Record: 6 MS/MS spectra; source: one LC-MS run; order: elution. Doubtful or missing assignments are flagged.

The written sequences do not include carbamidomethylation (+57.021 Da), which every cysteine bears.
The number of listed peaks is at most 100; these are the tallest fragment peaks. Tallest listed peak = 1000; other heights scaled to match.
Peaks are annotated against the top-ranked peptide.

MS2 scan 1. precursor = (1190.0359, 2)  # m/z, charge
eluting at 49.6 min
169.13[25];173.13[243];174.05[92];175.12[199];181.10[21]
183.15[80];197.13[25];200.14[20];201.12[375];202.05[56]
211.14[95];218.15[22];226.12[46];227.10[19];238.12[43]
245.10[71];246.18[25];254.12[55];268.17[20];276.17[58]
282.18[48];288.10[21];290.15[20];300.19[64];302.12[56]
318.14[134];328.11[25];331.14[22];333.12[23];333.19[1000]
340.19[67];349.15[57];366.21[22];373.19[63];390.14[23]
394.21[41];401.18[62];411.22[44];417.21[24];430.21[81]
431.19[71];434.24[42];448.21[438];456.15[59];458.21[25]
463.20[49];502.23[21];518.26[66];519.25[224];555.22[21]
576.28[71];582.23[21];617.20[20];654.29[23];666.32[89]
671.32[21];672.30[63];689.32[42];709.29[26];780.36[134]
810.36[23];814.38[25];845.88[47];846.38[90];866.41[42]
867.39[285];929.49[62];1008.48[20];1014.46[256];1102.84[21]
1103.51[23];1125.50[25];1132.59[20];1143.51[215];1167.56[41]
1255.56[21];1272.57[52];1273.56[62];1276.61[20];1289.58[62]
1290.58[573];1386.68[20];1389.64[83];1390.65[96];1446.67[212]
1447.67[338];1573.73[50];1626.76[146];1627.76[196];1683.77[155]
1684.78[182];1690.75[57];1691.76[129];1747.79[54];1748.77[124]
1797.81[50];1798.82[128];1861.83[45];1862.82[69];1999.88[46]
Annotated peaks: none
Assignment: none found
Measured neutral mass: 2378.057 Da

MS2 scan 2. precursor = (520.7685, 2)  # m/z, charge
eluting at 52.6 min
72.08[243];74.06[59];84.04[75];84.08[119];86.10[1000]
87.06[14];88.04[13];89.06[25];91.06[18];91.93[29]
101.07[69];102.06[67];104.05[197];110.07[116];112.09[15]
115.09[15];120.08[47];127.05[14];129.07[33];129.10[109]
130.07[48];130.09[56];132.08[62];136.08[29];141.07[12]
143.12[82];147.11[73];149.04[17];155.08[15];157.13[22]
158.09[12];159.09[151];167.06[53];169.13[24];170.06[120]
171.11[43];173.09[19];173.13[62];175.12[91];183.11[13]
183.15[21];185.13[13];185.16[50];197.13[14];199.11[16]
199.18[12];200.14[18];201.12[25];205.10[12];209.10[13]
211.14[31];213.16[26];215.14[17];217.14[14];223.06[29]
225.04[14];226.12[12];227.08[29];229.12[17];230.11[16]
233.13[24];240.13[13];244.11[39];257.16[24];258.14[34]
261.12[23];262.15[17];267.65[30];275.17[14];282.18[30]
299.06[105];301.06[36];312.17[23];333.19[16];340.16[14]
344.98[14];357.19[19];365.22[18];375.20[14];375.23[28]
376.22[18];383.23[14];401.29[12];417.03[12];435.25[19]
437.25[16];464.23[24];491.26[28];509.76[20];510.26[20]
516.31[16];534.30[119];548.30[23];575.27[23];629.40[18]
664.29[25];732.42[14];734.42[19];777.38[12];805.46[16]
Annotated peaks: none
Assignment: unidentified
Measured neutral mass: 1039.522 Da

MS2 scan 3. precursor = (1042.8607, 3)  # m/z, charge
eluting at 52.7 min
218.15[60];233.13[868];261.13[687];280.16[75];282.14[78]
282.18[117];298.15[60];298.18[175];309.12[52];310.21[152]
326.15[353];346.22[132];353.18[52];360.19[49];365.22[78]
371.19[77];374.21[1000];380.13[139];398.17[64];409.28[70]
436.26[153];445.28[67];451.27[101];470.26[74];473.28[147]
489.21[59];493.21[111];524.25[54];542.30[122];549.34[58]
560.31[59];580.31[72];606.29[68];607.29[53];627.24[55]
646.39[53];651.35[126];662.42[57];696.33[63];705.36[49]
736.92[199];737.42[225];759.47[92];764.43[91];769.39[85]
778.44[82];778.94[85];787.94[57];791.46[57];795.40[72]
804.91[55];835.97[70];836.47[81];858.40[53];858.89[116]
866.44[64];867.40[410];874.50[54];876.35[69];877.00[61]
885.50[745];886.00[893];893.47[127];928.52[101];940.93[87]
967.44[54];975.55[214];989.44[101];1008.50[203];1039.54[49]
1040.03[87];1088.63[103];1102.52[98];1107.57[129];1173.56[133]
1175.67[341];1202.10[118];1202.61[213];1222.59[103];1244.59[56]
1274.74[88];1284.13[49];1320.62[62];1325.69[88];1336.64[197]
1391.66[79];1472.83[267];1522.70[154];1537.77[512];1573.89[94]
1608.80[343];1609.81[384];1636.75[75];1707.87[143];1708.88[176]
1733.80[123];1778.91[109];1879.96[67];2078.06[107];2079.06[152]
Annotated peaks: none
Assignment: none found
Measured neutral mass: 3125.560 Da

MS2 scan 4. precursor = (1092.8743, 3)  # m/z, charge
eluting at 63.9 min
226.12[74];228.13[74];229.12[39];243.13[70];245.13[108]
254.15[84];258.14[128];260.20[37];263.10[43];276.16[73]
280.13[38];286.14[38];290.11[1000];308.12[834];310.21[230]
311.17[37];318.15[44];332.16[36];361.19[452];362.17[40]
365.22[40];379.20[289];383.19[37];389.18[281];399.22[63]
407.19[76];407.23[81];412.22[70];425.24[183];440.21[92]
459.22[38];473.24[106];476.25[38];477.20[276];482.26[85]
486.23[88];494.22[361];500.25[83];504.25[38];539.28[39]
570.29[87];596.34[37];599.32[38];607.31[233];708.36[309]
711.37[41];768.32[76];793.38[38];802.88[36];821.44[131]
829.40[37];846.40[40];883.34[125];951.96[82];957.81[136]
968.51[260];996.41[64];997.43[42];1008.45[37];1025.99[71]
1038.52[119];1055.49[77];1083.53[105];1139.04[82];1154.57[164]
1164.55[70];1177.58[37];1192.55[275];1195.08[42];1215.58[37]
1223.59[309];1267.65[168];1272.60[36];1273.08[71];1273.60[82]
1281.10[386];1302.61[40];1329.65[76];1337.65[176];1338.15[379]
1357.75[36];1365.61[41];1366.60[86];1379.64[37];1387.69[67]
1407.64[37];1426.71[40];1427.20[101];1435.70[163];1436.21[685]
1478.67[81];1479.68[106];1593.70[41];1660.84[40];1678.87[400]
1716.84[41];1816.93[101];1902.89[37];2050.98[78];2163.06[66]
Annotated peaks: none
Assignment: no confident match
Measured neutral mass: 3275.601 Da

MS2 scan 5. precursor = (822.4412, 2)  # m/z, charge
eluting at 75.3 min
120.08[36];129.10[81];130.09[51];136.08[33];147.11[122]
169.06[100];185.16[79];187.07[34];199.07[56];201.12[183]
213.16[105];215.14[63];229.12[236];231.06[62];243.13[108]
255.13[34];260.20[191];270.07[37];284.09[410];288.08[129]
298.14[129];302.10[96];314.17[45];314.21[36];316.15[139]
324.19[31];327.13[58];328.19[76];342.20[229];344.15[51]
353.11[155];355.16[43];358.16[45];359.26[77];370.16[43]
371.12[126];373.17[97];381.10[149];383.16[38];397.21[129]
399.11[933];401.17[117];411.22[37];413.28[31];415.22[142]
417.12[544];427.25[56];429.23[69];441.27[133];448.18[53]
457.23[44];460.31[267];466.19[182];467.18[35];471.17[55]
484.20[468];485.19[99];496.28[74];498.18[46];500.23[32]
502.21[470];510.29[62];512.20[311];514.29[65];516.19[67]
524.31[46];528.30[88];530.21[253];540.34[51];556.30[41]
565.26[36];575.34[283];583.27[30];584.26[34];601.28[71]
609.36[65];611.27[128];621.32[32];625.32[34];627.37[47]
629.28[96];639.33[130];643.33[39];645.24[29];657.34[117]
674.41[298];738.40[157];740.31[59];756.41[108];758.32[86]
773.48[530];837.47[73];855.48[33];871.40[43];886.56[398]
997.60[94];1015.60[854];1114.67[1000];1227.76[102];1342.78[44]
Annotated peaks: none
Assignment: no reliable match
Measured neutral mass: 1642.868 Da

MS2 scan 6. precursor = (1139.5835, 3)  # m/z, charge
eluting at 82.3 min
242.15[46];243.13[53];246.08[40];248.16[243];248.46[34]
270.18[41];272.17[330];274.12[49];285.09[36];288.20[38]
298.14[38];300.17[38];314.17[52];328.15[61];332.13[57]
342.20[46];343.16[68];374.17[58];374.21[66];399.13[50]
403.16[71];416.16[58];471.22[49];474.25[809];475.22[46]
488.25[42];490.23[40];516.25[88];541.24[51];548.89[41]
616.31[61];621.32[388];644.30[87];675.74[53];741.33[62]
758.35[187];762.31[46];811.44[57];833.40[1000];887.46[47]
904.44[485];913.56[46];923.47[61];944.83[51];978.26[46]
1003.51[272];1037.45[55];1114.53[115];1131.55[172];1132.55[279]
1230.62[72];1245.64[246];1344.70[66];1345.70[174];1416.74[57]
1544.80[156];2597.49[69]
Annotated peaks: none
Assignment: unidentified
Measured neutral mass: 3415.729 Da

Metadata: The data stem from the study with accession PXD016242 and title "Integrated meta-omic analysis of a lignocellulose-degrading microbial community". The peptides result from digestion with trypsin. MS instrument: Q Exactive | fragmentation: HCD.